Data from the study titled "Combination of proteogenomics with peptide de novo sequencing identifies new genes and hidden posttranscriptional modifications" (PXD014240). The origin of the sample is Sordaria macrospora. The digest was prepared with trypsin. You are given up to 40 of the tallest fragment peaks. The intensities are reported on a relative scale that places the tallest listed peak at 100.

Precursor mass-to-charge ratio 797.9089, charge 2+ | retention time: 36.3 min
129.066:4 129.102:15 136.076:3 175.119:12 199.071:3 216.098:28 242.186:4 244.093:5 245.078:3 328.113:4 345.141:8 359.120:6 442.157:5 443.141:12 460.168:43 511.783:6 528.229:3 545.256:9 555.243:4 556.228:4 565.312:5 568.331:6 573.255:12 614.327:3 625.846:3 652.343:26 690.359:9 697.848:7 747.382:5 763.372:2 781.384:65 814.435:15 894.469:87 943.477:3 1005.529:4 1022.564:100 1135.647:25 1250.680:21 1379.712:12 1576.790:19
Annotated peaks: 1022.564 [y8], 894.469 [y7], 781.384 [y6], 460.168 [b4], 216.098 [b2], 652.343 [y5], 1135.647 [y9], 1250.680 [y10], 814.435 [b7], 1379.712 [y11], 175.119 [y1], 573.255 [b5], 443.141 [b4-NH3], 545.256 [a5], 690.359 [y11++], 345.141 [b3], 359.120 [int. NED], 511.783 [y8++], 568.331 [y9++], 747.382 [y12++], 442.157 [b4-H2O], 244.093 [int. NE], 565.312 [y4], 556.228 [b5-NH3], 1005.529 [y8-NH3], 328.113 [b3-NH3], 555.243 [b5-H2O], 242.186 [int. IK], 943.477 [b8], 245.078 [int. ED], 199.071 [b2-NH3], 625.846 [y10++], 136.076 [imm Y], 763.372 [y6-H2O]
Proposed peptides:
#1 TNEDIKIESNYLR, near certain, 99%
Monoisotopic mass: 1593.7999 Da; Explained intensity: 92%; Bonds covered: 10 of 12; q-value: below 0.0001; Protein: Sulfite reductase [NADPH] subunit beta (SMACR_07163, A0A8S8ZTY8); Order not shown by the fragments: N10-L12